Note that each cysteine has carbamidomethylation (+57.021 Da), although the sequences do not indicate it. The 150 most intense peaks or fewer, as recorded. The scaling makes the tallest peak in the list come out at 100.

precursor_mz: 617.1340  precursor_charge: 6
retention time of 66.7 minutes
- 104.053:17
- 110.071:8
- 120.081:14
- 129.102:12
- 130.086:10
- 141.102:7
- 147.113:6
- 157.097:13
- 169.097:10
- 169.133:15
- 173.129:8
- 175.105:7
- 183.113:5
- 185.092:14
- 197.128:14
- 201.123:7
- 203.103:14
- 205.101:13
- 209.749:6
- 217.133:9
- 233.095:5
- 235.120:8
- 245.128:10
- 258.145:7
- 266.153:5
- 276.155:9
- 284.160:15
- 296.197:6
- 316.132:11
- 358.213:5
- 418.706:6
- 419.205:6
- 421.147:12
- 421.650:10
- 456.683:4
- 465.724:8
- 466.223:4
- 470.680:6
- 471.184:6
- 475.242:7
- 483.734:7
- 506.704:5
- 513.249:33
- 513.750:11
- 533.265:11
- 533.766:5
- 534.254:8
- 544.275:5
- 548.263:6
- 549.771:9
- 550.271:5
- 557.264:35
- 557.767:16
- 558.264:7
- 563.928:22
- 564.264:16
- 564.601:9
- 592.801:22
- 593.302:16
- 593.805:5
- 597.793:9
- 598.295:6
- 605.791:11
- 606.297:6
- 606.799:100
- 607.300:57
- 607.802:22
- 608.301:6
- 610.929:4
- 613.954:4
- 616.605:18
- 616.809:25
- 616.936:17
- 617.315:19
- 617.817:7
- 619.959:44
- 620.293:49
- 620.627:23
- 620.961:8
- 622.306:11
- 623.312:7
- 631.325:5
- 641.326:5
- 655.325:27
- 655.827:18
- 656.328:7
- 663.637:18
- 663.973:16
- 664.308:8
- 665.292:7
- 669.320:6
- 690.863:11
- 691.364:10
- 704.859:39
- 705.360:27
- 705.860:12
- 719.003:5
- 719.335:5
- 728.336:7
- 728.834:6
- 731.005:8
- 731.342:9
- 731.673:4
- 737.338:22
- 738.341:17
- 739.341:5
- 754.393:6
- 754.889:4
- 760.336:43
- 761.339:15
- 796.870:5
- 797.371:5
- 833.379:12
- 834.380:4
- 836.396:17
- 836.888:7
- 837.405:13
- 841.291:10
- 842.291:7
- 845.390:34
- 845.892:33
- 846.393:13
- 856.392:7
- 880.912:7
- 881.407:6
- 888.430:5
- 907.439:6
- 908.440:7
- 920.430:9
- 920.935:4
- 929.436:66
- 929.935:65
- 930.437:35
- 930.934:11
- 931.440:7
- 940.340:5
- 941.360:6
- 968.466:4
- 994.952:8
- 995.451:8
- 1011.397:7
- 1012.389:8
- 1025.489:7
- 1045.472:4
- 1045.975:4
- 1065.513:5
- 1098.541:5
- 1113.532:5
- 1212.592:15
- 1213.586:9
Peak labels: 606.799: b12++, 929.436: y16++, 929.935: y16++ isotope, 607.300: b12++ isotope, 620.293: y16+++ isotope, 619.959: y16+++, 760.336: y6, 704.859: b14++, 930.437: y16++ 2nd isotope, 557.264: b11++, 845.390: y14++, 845.892: y14++ isotope, 513.249: y8++, 655.325: b13++, 705.360: b14++ isotope, 620.627: y16+++ 2nd isotope, 607.802: b12++ 2nd isotope, 563.928: y14+++, 663.637: y17+++, 655.827: b13++ isotope, 104.053: Imm-M, 663.973: y17+++ isotope, 557.767: b11++ isotope, 564.264: y14+++ isotope, 169.133: int VP-CO, 761.339: y6 isotope, 1212.592: b12, 203.103: y3++, 120.081: Imm-F, 197.128: int VP, 846.393: y14++ 2nd isotope, 205.101: int TM-CO, 705.860: b14++ 2nd isotope, 129.102: y1-H2O, 930.934: y16++ 3rd isotope, 513.750: y8++ isotope, 169.097: int PA, 245.128: b2, 130.086: y1-NH3, 276.155: y2, 217.133: a2, 597.793: b12-H2O++, 731.342: y19+++ isotope, 1213.586: b12 isotope, 564.601: y14+++ 2nd isotope, 920.430: y16-H2O++, 173.129: int VT-CO, 620.961: y16+++ 3rd isotope, 664.308: y17+++ 2nd isotope, 995.451: y17++ isotope, 235.120: int PH, 731.005: y19+++, 994.952: y17++, 110.071: Imm-H, 141.102: int PA-CO, 558.264: b11++ 2nd isotope, 656.328: b13++ 2nd isotope, 201.123: int VT, 880.912: y15++, 728.336: y12++, 665.292: int PHSVED, 1025.489: y8, 258.145: y2-H2O, 881.407: y15++ isotope, 728.834: y12++ isotope, 147.113: y1, 608.301: b12++ 3rd isotope, 296.197: int VPV, 754.393: b15++, 598.295: b12-H2O++ isotope, 548.263: b11-H2O++, 544.275: b5, 183.113: int VT-H2O, 796.870: y13++, 233.095: int TM, 1098.541: b31+++, 358.213: b3, 797.371: y13++ isotope, 888.430: y7, 920.935: y16-H2O++ isotope, 1045.472: y18++, 1045.975: y18++ isotope, 754.889: b15++ isotope, 731.673: y19+++ 2nd isotope
Possible sequences:
#1 FPLGEKPGGDDVPVVTTMPAPHSVEDHKPEEEEK	99%
PTMs: none | Chemical formula: C162H249N41O56S | Theoretical neutral mass: 3696.7618 Da | Precursor error: -0.4 ppm | Measured neutral mass: 3696.760 Da | Order not fixed by the main ion series: F1-P2, G4-E5, K6-D11, S23-D26, P29-E31

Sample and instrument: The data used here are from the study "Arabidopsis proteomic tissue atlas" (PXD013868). The analysed material came from Arabidopsis thaliana. Enzymatic digestion was performed using trypsin. Tandem mass spectra were obtained on Q Exactive HF by means of HCD fragmentation.